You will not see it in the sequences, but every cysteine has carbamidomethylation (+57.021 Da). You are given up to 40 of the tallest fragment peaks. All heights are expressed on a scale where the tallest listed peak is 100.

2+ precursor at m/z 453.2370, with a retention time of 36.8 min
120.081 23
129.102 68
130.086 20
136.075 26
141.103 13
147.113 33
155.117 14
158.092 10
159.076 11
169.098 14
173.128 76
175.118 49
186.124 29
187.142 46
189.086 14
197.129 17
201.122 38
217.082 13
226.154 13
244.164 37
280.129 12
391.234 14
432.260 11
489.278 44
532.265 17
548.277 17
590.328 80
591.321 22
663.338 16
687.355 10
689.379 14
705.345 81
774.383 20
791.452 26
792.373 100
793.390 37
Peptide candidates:
1) LSTDGSLGR | 0.90
Modified residues: none | Calculated monoisotopic mass: 904.4614 Da | Error: -2.2 ppm | Matched intensity: 43% | Backbone bonds with an ion: 5 of 8 | Protein: Ras and Rab interactor 1 (Rin1, P97680) | Protein positions: 456-464 | Protein's organism: Rattus norvegicus | Observed mass: 904.459 Da
Peak identities:
158.092  y1-NH3
173.128  a2
175.118  y1
189.086  int ST
201.122  b2
217.082  int TD
432.260  y4
489.278  y5
687.355  y7-H2O
705.345  y7
774.383  y8-H2O
792.373  y8

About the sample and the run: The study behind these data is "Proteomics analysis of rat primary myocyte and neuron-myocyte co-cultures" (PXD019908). Species sampled: Rattus norvegicus. The study asks how sympathetic neurons affect cardiomyocyte network dynamics and conduction, using neonatal rat cardiomyocyte monocultures and sympathetic stellate neuron–cardiomyocyte co-cultures. Label-free proteomics compared co-cultures with myocyte monocultures. Only the co-culture runs are in this set. Proteins were proteolysed with trypsin. Instrument of acquisition: Q Exactive.